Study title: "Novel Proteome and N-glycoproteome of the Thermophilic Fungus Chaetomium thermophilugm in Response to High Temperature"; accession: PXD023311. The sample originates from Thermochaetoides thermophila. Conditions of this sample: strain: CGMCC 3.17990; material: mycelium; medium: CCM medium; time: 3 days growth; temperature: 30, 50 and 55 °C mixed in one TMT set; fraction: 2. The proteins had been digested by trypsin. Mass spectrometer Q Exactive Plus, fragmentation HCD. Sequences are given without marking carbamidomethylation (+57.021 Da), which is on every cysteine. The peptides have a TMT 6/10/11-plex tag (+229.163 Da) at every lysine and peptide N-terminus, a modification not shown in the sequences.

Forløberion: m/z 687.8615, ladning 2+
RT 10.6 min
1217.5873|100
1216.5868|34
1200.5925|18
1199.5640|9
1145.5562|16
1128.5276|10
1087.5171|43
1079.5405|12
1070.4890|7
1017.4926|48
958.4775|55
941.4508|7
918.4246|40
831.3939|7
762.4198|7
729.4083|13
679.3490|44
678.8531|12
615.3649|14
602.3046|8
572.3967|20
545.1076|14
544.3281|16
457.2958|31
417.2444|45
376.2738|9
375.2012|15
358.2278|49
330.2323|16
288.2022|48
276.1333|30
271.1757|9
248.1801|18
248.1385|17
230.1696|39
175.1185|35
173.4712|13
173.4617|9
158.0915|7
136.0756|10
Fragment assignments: [(175.1185, "y1 +R"), (288.2022, "y2 +L"), (417.2444, "y3 +E"), (831.3939, "y7"), (918.4246, "y8 +S"), (1017.4926, "y9 +V"), (358.2278, "b1 +Q"), (457.2958, "b2 +V"), (544.3281, "b3 +S"), (615.3649, "b4 +A"), (729.4083, "b5 +N"), (958.4775, "b7 +ND"), (1087.5171, "b8 +E"), (1200.5925, "b9 +L"), (158.0915, "y1-NH3"), (271.1757, "y2-NH3"), (941.4508, "b7-NH3"), (1070.4890, "b8-NH3"), (330.2323, "a1"), (678.8531, "prec-H2O 2+"), (679.3490, "prec-NH3 2+"), (230.1696, "intact tag")]
Likeliest peptide: QVSANNDELR
Confidence in the match: very strong
Mods: only the fixed ones | Elemental formula: C53[13C]4H96N17[15N]O21 | Calculated monoisotopic mass: 1373.7102 Da | Precursor mass error: -1.3 ppm | Share of listed intensity explained: 63% | Measured neutral mass: 1373.708 Da | Residues whose order the peaks leave open: N6-D7